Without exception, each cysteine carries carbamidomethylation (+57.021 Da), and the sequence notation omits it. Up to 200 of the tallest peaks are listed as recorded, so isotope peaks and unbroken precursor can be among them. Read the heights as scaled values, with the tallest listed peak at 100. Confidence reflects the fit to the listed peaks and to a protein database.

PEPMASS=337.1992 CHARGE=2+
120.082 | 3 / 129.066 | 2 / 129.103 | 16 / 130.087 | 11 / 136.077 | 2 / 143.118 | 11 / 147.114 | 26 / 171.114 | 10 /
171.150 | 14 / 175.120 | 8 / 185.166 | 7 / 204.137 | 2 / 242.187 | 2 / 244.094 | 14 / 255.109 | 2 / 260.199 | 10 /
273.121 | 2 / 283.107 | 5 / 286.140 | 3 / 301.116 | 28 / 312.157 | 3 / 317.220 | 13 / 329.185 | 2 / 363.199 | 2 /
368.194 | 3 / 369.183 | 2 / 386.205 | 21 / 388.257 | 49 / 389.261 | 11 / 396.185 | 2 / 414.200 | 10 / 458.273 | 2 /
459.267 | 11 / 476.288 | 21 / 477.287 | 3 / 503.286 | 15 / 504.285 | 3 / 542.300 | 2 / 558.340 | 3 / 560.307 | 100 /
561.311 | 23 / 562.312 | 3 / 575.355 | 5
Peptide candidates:
  LGDAGIK (almost certain, 99%)
Mods: none | Elemental formula: C29H52N8O10 | Calculated monoisotopic mass: 672.3806 Da | Precursor mass error: +4.8 ppm | Explained intensity: 79% | Bond coverage: 6 of 6 | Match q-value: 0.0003 | Organism: Arabidopsis thaliana | Neutral mass: 672.384 Da | Residues the ladder does not order: none
Matched peaks: int. AG at 129.066, y1-H2O+ at 129.103, y1-NH3+ at 130.087, a2+ at 143.118, y1+ at 147.114, b2+ at 171.114, y2-H2O+ at 242.187, int. GDA at 244.094, y2+ at 260.199, b3+ at 286.140, int. GDAG at 301.116, y3+ at 317.220, a5+ at 386.205, y4+ at 388.257, y4+ iso1 at 389.261, b5-H2O+ at 396.185, b5+ at 414.200, y5+ at 503.286, y5+ iso1 at 504.285, y6-H2O+ at 542.300, y6+ at 560.307, y6+ iso1 at 561.311, y6+ iso2 at 562.312

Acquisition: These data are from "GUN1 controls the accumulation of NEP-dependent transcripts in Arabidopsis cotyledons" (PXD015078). This sample is of Arabidopsis thaliana origin. Sample details: strain: Col-0; genotype: wild type; material: seedlings (cotyledons); treatment: lincomycin; time: 6 days after sowing; extract: soluble protein fraction. The protease here was trypsin. Measured on Q Exactive.